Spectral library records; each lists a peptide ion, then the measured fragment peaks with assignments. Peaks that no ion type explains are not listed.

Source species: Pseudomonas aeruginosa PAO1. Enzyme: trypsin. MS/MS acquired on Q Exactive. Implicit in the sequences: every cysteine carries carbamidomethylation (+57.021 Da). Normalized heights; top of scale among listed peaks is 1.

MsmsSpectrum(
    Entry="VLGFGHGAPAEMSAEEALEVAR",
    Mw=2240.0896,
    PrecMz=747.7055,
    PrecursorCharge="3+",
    peakList=[(175.12,0.59,"y1"),(185.16,0.32,"a2"),(246.15,0.27,"y2"),(345.22,0.32,"y3"),(474.27,0.61,"b5"),(518.77,0.22,"b11^2+"),(587.35,0.69,"y5"),(658.39,0.80,"y6"),(739.39,0.75,"b8"),(787.43,1.00,"y7"),(907.48,0.26,"b10"),(916.47,0.92,"y8"),(987.51,0.51,"y9"),(1036.52,0.83,"b11"),(1074.54,0.51,"y10"),(1167.56,0.25,"b12")]
)
Assignment confidence: very high, 99%

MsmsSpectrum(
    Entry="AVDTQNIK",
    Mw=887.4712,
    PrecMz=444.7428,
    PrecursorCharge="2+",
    peakList=[(72.08,0.47,"imm V"),(84.08,0.04,"imm K-NH3"),(86.10,0.12,"imm L/I"),(101.07,0.04,"imm Q"),(129.10,0.10,"y1-H2O"),(130.09,0.03,"y1-NH3"),(143.12,1.00,"a2"),(147.11,0.07,"y1"),(171.11,0.23,"b2"),(260.20,0.03,"y2"),(286.14,0.03,"b3"),(357.21,0.03,"y3-NH3"),(374.24,0.05,"y3"),(459.18,0.10,"internal-DTQN"),(502.30,0.03,"y4"),(603.35,0.07,"y5"),(700.36,0.03,"y6-H2O"),(718.37,0.30,"y6")]
)
Assignment confidence: very high, 99%

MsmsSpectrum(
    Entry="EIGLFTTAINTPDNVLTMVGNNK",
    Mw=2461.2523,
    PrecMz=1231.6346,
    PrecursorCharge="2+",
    peakList=[(261.16,0.11,"y2"),(282.15,0.09,"b3-H2O"),(300.16,0.34,"b3"),(395.23,0.12,"b4-H2O"),(432.22,0.61,"y4"),(531.29,0.30,"y5"),(662.33,0.41,"y6"),(763.38,0.41,"y7"),(815.43,0.10,"y15^2+"),(876.46,0.16,"y8"),(975.53,0.11,"y9"),(1301.66,1.00,"y12"),(1402.70,0.35,"y13"),(1516.74,0.81,"y14"),(1612.81,0.17,"y15-NH3"),(1629.83,0.54,"y15"),(1700.87,0.14,"y16"),(1902.97,0.12,"y18")]
)
Assignment confidence: very high, 99%

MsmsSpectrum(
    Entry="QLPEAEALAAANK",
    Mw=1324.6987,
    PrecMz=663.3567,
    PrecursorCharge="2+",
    peakList=[(101.07,0.16,"a1"),(115.09,0.08,"internal-AA-CO"),(129.10,0.22,"y1-H2O"),(130.09,0.03,"y1-NH3"),(143.08,0.03,"internal-AA"),(147.11,0.05,"y1"),(199.11,0.15,"internal-PE-CO"),(214.15,0.83,"a2"),(224.14,0.24,"b2-H2O"),(225.12,0.02,"b2-NH3"),(227.10,0.29,"internal-PE"),(242.15,0.23,"b2"),(244.13,0.04,"y2-NH3"),(261.16,0.09,"y2"),(298.14,0.14,"internal-PEA"),(332.19,0.08,"y3"),(403.23,0.14,"y4"),(427.18,0.14,"internal-PEAE"),(451.22,0.02,"b4-NH3"),(474.27,0.14,"y5"),(498.22,0.08,"internal-PEAEA"),(534.28,0.03,"y11-NH3^2+"),(542.79,0.66,"y11^2+"),(587.35,0.08,"y6"),(611.30,0.04,"internal-PEAEAL"),(654.35,0.17,"precursor-H2O^2+"),(658.39,0.17,"y7"),(787.43,0.14,"y8"),(858.47,0.27,"y9"),(987.51,0.14,"y10"),(1084.56,1.00,"y11")]
)
Assignment confidence: very high, 99%